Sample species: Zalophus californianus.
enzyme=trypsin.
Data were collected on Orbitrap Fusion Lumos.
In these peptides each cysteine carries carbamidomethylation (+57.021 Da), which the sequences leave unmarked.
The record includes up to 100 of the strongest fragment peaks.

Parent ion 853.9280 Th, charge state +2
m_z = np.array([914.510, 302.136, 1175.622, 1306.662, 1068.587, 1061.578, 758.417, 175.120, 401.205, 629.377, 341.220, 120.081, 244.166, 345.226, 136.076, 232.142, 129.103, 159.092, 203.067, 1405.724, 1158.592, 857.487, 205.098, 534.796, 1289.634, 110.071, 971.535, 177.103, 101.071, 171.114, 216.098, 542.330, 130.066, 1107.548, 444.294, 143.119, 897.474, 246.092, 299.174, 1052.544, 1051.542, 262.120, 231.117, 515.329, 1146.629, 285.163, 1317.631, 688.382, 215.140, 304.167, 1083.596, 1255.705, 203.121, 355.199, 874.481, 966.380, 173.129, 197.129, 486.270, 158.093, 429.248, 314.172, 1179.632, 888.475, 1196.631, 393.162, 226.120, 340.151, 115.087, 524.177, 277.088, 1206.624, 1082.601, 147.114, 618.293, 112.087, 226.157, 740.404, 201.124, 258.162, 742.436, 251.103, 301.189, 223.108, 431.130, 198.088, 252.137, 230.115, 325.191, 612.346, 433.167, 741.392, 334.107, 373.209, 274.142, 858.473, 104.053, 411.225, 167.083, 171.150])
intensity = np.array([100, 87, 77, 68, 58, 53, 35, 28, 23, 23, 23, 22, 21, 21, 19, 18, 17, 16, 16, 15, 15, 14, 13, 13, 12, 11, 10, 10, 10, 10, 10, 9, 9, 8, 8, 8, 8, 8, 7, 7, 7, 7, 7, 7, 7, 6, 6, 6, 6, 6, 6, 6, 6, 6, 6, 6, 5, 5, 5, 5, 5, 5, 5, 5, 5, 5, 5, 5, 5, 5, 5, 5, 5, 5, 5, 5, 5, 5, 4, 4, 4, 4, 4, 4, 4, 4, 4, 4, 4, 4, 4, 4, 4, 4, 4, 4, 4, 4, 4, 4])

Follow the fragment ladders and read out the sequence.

The precursor appears at m/z 853.9280 with charge 2+; its neutral mass is 1705.841 Da.

The y ions, taken from the C-terminus, build up from water plus a proton (19.018):
y1 175.120: +156.102 = R
y2 232.142: +57.022 = G
y3 345.226: +113.084 = L/I
y4 444.294: +99.068 = V
y5 515.329: +71.035 = A
y6 629.377: +114.048 = N
y7 758.417: +129.040 = E
y8 857.487: +99.070 = V
y9 914.510: +57.023 = G
y10 1061.578: +147.068 = F
y11 1175.622: +114.044 = N
y12 1306.662: +131.040 = M
y13 1405.724: +99.062 = V
Interval from the last y ion to the full peptide (MH+): 301.12 = tentatively D + W, order unknown

Take a proton (1.007) as the start and read the b series from the N-terminus:
b2 203.067: +202.060 = tentatively A + M, or D + S, order unknown
b3 302.136: +99.069 = V
b4 401.205: +99.069 = V

Result: <gap 202.060>VVMNFGVENAVLGR, incomplete where a mass is shown. L is written for L/I.

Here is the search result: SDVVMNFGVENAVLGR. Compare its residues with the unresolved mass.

SD weighs 202.059, for the gap of 202.060.
Calculated mass 1705.846 Da; observed 1705.841 Da.

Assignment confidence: 99%
Fragment annotation: 175.120 y1, 232.142 y2, 345.226 y3, 444.294 y4, 515.329 y5, 629.377 y6, 758.417 y7, 857.487 y8, 429.248 y8^2+, 914.510 y9, 1061.578 y10, 1175.622 y11, 1306.662 y12, 1405.724 y13, 203.067 b2, 302.136 b3, 401.205 b4, 158.093 y1-NH3, 612.346 y6-NH3, 740.404 y7-H2O, 741.392 y7-NH3, 897.474 y9-NH3, 1158.592 y11-NH3, 1289.634 y12-NH3, 274.142 a3, 373.209 a4, 143.119 int AV-CO, 171.114 int AV, 177.103 int FG-CO, 203.121 int VM-CO, 205.098 int FG, 231.117 int VM, 246.092 int MN, 262.120 int NF, 304.167 int FGV, 314.172 int DVV, 341.220 int AVLG, 393.162 int MNF, 104.053 immonium M, 112.087 immonium R-NH3, 120.081 immonium F